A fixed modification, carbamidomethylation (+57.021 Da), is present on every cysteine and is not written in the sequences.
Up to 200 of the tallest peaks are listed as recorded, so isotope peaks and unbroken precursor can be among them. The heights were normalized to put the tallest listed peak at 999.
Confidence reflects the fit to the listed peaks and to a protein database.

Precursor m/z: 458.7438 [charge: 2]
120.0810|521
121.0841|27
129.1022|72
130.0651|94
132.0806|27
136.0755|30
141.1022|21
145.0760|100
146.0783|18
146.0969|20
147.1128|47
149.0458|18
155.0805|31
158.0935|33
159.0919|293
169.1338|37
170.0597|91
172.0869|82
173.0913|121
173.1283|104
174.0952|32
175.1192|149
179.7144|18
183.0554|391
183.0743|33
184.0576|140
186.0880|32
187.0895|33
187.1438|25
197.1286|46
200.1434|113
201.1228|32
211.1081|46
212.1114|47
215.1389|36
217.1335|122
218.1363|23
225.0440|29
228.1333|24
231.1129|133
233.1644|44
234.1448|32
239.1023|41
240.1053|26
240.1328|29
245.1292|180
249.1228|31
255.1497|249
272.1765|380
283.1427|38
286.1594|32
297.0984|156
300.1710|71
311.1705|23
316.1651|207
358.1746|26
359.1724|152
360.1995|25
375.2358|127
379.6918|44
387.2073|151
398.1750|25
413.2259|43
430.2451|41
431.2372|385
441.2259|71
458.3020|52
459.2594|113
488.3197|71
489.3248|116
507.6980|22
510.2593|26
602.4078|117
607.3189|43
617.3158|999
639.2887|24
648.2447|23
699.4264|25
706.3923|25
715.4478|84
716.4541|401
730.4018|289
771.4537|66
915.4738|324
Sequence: WLWAQGR
Chance of being right: 98%
Close rivals: nothing close
PTMs: none; Molecular formula: C44H61N13O9; Theoretical neutral mass: 915.4715 Da; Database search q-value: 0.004; Neutral mass: 915.473 Da; Order not shown by the fragments: Q5-G6
Marked peaks: 617.32 [y5+]; 431.24 [y4+]; 272.18 [a2+]; 159.09 [Imm-W]; 730.40 [y6+]; 175.12 [y1+]; 300.17 [b2+]; 413.23 [y4-H2O+]; 158.09 [y1-NH3+]; 360.20 [y3+]

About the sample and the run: The study covers Spodoptera frugiperda and Trichoplusia ni. The sample: strain: High Five; material: cells; extract: tryptic peptides, high pH reversed-phase prefractionated; method: MaxQuant Andromeda peak list, HCD FTMS. The proteins underwent trypsin digestion. The peak lists were processed by MaxQuant, which moves fragments of known charge to their 1+ m/z.